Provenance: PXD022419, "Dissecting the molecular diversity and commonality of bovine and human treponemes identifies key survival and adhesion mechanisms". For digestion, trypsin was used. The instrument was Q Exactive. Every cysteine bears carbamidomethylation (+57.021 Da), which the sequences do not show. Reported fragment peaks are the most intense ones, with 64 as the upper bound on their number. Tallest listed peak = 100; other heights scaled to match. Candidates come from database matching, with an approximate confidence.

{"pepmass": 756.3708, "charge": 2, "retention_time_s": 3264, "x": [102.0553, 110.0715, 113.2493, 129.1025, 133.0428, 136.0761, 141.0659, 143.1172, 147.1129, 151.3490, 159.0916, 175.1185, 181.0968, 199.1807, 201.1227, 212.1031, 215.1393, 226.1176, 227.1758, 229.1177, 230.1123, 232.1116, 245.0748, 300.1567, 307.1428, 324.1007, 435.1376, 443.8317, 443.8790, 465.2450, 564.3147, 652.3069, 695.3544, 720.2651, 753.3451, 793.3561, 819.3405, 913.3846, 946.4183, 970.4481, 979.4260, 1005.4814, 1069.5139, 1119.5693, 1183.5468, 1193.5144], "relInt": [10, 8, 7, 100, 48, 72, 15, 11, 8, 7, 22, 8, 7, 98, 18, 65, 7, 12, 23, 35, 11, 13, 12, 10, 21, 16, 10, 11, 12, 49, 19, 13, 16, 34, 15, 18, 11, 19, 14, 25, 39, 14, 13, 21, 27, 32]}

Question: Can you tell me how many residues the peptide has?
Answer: 14 amino acid residues.

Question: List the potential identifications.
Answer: GTAVNVM[Oxidation]QMVFGNK
Estimated probability: 98%
Other contenders: none in contention

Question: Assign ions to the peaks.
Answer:
129.1025	y1-H2O+
212.1031	b3-H2O+
465.2450	y4+
1183.5468	y10+
970.4481	y8+
564.3147	y5+
695.3544	y6+
141.0659	b2-H2O+
1069.5139	y9+
230.1123	b3+
147.1129	y1+

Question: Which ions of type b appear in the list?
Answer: b3.

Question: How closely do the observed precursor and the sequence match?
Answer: The m/z calculates to 756.3709, so the error is -0.1 ppm.

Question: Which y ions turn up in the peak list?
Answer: y1, y4, y5, y6, y8, y9 and y10.